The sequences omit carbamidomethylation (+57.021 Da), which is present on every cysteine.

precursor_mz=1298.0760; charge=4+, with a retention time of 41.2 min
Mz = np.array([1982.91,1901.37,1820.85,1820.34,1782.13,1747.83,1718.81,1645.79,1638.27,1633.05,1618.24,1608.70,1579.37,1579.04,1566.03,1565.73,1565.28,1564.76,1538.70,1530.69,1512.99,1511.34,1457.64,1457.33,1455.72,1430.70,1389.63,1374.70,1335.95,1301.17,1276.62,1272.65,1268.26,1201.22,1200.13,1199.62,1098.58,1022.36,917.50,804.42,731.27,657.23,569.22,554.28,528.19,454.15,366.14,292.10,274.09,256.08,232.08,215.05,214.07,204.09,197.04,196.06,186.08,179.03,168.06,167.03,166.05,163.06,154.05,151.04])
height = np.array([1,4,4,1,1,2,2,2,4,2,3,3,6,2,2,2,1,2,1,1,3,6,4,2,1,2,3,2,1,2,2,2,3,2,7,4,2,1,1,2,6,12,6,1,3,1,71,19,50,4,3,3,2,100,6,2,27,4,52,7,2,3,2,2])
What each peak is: nothing assigned
Ranked matches: no peptide assigned
Observed mass: 5188.275 Da

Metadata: Digestion was done with trypsin. The technique used to fragment the peptides was HCD.